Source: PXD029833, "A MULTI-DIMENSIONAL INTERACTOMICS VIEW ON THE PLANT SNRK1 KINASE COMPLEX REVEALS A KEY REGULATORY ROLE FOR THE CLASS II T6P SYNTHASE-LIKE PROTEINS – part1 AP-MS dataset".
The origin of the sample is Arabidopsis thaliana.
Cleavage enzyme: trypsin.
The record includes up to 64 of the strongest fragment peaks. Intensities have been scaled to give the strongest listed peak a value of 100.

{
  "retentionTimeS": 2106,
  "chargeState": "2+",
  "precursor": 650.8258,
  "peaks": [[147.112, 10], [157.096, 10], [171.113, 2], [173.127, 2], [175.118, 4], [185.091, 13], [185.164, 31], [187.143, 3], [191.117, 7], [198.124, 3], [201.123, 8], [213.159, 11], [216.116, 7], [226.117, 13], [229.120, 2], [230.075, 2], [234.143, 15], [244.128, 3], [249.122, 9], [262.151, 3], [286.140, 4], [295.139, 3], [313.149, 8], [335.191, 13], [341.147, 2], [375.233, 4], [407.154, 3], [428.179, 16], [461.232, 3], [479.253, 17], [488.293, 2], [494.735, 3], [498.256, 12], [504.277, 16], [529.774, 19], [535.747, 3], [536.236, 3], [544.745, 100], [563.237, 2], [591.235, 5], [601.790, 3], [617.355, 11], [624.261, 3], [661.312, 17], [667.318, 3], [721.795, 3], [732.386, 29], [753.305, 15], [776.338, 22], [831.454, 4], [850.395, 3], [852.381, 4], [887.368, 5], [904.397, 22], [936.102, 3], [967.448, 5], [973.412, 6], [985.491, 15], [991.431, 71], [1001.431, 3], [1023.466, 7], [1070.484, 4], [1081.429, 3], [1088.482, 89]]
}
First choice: VLPSQDYYTSK [near certain]
Modified residues: none | Precursor error: +1.8 ppm | Explained intensity: 65% | Bonds covered: 9 of 10 | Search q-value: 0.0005 | Precursor neutral mass: 1299.637 Da
Labelled peaks: 147.112 = y1 | 157.096 = internal-PS-CO | 185.091 = internal-PS | 185.164 = a2 | 213.159 = b2 | 234.143 = y2 | 295.139 = internal-PSQ-H2O | 313.149 = internal-PSQ | 335.191 = y3 | 407.154 = internal-QDY | 428.179 = internal-YYT | 498.256 = y4 | 536.236 = y9-NH3++ | 544.745 = y9++ | 591.235 = internal-PSQDY | 661.312 = y5 | 776.338 = y6 | 887.368 = y7-NH3 | 904.397 = y7 | 973.412 = y8-H2O | 991.431 = y8 | 1088.482 = y9